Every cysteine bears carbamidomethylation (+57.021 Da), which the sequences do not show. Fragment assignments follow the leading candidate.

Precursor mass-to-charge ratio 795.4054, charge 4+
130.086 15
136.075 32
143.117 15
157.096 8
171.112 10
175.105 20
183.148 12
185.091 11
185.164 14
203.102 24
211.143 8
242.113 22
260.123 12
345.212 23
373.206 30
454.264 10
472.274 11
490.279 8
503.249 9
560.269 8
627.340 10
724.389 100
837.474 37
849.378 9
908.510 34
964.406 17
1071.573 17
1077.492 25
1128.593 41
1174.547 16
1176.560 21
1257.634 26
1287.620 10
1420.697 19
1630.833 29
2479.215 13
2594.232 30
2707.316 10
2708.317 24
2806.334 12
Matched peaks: 490.279 (y4); 627.340 (y5 +H); 724.389 (y6 +P); 837.474 (y7 +L); 908.510 (y8 +A); 1071.573 (y9 +Y); 1128.593 (y10 +G); 1257.634 (y11 +E); 1420.697 (y12 +Y); 1630.833 (y14 +PI); 2479.215 (y23); 2594.232 (y24 +D); 2707.316 (y25 +L); 203.102 (b2 +TT); 260.123 (b3 +G); 373.206 (b4 +I); 472.274 (b5 +V); 185.091 (b2-18); 242.113 (b3-18); 454.264 (b5-18); 175.105 (a2); 345.212 (a4); 143.117 (internal GI-28); 157.096 (internal GV); 171.112 (internal GI); 183.148 (internal PI-28); 211.143 (internal PI); 503.249 (internal PIYE); 560.269 (internal PIYEG); 136.075 (immonium Y); 2708.317 (y25 isotope)
Interpretation: TTGIVLDSGD(-h2o)GVTHNVPIYEGYALPHAIMR, probability 0.30; or TTGIVLD(-h2o)SGDGVTHNVPIYEGYALPHAIMR, probability 0.25; or TTGIVLDS(-h2o)GDGVTHNVPIYEGYALPHAIMR, probability 0.20; or TTGIVLDSGDGVT(-h2o)HNVPIYEGYALPHAIMR, probability 0.05
Precursor neutral mass: 3177.592 Da

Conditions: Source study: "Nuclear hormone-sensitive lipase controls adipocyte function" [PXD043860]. Sampled organism(s): Homo sapiens. Digested with trypsin. The mass spectrometer was Q Exactive. These are deconvoluted peaks, so an ion of higher charge, the precursor included, can appear at its 1+ m/z.